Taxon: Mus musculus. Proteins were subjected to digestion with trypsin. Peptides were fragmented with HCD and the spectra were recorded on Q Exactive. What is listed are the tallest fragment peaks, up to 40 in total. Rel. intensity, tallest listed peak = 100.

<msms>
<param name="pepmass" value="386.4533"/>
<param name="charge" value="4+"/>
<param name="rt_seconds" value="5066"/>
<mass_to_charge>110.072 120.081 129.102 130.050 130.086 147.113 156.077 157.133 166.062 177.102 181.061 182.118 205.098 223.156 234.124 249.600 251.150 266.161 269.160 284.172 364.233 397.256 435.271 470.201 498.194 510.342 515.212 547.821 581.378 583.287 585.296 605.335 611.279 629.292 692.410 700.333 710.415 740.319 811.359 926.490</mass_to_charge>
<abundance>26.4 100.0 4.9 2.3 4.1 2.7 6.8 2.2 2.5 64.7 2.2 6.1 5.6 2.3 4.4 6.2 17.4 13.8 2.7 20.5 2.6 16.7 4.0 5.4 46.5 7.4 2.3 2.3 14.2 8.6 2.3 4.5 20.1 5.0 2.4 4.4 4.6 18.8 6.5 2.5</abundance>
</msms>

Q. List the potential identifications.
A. GFEDDRIEALLHK
How sure: very high

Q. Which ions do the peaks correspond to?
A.
- 120.08: Imm-F
- 177.10: a2
- 110.07: Imm-H
- 284.17: y2
- 251.15: internal LH
- 397.26: y3
- 581.38: y5
- 266.16: y2-H2O
- 510.34: y4
- 205.10: b2
- 129.10: y1-H2O
- 710.42: y6
- 605.34: y10^2+
- 130.09: y1-NH3
- 435.27: internal ALLH
- 147.11: y1
- 364.23: internal LLH
- 692.41: y6-H2O
- 547.82: y9^2+
- 223.16: internal LH-CO

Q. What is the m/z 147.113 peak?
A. The signal at m/z 147.113 corresponds to y1, namely the last residue (K), charge 1+.